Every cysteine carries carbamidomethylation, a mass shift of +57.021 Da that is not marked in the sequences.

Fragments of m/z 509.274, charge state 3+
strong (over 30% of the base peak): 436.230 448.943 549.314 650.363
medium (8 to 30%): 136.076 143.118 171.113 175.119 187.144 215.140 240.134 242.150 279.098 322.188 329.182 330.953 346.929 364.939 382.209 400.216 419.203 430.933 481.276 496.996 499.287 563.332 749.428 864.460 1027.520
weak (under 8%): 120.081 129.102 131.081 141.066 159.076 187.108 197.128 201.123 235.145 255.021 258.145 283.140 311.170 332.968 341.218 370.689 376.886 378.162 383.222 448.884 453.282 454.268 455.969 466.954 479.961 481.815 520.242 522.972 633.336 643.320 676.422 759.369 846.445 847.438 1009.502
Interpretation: GTVAAVYDVTLNFR [very strong, 99%]
Molecular formula: C69H108N18O21; Share of listed intensity explained: 67%; Species: Homo sapiens
Explained peaks: 120.08 -> F immonium; 131.08 -> a2; 136.08 -> Y immonium; 141.07 -> b2-H2O; 143.12 -> internal VA-CO; 159.08 -> b2; 171.11 -> internal VA; 175.12 -> y1; 187.14 -> internal TL-CO; 197.13 -> internal TL-H2O; 201.12 -> internal TV; 215.14 -> internal TL; 240.13 -> b3-H2O; 242.15 -> internal VAA; 258.15 -> b3; 279.10 -> internal YD; 311.17 -> b4-H2O; 322.19 -> y2; 329.18 -> b4; 341.22 -> internal VAAV; 382.21 -> b5-H2O; 400.22 -> b5; 419.20 -> y3-NH3; 436.23 -> y3; 481.28 -> b6-H2O; 499.29 -> b6; 549.31 -> y4; 633.34 -> y5-NH3; 650.36 -> y5; 749.43 -> y6; 759.37 -> b8-H2O; 846.45 -> y7-H2O; 847.44 -> y7-NH3; 864.46 -> y7; 1009.50 -> y8-H2O; 1027.52 -> y8

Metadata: The sample material stems from Homo sapiens. For digestion, trypsin was used. The experiment used HCD for fragmentation.